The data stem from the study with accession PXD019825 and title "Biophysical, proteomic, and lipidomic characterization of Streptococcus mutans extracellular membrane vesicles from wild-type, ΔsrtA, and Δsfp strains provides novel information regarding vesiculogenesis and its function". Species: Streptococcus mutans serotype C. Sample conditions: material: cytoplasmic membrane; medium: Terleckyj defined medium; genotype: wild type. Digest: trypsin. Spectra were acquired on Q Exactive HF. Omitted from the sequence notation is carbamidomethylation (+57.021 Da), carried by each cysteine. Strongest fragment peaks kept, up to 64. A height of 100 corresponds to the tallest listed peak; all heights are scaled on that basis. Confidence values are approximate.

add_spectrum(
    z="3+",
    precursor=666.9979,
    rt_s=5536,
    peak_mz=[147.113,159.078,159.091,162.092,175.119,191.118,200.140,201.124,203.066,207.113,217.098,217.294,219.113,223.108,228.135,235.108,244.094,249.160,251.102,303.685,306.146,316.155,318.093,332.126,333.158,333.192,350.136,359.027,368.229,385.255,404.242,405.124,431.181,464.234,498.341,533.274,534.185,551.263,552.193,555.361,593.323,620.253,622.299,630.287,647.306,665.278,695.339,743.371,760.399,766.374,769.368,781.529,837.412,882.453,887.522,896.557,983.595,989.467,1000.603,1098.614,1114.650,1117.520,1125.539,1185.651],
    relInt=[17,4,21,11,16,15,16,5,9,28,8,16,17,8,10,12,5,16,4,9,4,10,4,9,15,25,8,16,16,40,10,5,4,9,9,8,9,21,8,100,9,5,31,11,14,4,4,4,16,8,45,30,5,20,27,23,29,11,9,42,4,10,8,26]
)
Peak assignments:
- y1, 147.113
- y2, 333.192
- y3, 464.234
- y4, 551.263
- y5, 622.299
- y6, 769.368
- y7, 882.453
- y9, 1125.539
- b4, 533.274
- b6, 760.399
- b8, 989.467
- b9, 1117.520
- b5-NH3, 630.287
- b6-NH3, 743.371
- FAS internal, 306.146
- Imm-W, 159.091
Best candidate: KQFENLNDQLFASMWK 99%
PTMs: none; Elemental formula: C91H135N23O26S; Monoisotopic mass: 1997.9669 Da; Mass error: +2.5 ppm; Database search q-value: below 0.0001; Protein: ABC transporter ATP-binding protein (IGS65_003580, A0AAX1K4F0); Position in protein: 228-243; Protein's organism: Streptococcus mutans